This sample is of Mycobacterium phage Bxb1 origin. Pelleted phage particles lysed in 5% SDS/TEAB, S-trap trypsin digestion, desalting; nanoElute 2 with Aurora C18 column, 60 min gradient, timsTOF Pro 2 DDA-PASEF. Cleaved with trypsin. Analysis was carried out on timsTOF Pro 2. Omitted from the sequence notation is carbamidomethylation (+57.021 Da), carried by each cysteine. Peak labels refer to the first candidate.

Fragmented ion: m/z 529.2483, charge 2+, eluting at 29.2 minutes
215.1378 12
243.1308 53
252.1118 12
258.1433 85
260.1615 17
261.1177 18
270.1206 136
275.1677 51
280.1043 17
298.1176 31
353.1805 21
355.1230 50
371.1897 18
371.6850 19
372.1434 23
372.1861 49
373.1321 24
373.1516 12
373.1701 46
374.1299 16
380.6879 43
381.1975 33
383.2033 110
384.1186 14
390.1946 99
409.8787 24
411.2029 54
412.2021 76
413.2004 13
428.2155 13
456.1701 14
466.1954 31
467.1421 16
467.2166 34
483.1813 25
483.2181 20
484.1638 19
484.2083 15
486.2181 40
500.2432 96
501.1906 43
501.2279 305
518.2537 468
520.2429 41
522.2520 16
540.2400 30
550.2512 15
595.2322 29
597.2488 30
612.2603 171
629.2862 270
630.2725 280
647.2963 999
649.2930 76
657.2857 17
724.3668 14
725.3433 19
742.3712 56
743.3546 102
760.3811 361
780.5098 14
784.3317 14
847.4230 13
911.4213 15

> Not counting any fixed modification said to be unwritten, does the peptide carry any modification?
Modified: yes (cyclisation to pyroglutamate on the N-terminus).

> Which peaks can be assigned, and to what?
275.1677: y(2) +QK | 390.1946: y(3) +D | 518.2537: y(4) +Q | 647.2963: y(5) +E | 760.3811: y(6) +L | 380.6879: y(6)(2+) | 298.1176: b(2) +(pyro)-QW | 411.2029: b(3) +L | 540.2400: b(4) +E | 258.1433: y(2)-NH3 | 372.1861: y(3)-H2O | 373.1701: y(3)-NH3 | 500.2432: y(4)-H2O | 501.2279: y(4)-NH3 | 629.2862: y(5)-H2O | 630.2725: y(5)-NH3 | 742.3712: y(6)-H2O | 743.3546: y(6)-NH3 | 371.6850: y(6)-H2O(2+) | 280.1043: b(2)-H2O | 270.1206: a(2) | 383.2033: a(3) | 520.2429: precursor-H2O(2+) | 215.1378: internal LE-CO | 243.1308: internal LE | 353.1805: internal LEQ-H2O | 355.1230: internal EQD-H2O | 371.1897: internal LEQ | 373.1321: internal EQD | 486.2181: internal LEQD | 501.1906: internal EQDQ

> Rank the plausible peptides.
1) (pyro)-QWLEQDQK (very high, 99%)